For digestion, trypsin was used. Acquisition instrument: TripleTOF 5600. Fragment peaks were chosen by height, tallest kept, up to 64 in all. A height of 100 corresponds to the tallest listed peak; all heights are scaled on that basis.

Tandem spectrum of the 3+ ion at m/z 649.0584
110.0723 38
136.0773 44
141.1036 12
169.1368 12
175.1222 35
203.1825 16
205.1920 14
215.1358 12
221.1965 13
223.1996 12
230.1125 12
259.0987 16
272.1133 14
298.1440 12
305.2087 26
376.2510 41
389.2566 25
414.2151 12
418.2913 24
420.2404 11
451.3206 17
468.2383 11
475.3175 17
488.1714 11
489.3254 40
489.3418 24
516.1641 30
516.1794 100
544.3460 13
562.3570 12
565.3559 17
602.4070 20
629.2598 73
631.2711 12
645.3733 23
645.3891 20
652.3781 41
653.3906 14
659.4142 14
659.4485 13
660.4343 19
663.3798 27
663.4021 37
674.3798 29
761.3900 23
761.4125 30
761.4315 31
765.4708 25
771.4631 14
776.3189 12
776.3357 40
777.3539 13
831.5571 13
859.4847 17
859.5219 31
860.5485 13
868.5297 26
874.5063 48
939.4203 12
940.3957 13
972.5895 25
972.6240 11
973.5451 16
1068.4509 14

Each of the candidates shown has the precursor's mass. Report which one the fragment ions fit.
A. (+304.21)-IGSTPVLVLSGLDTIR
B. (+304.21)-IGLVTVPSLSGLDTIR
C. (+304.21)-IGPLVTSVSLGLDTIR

A = (+304.21)-IGSTPVLVLSGLDTIR. Compare the matched b and y ions: 11 for A, 7 for B and 7 for C.

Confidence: very strong, 99%
Fragment matches: y1 = 175.1222; y3 = 389.2566; b1 = 418.2913; b2 = 475.3175; b3-18 = 544.3460; b3 = 562.3570; b4-18 = 645.3891; b4 = 663.4021; y6 = 674.3798; y7 = 761.4125; b6 = 859.5219; y8 = 874.5063; b7 = 972.5895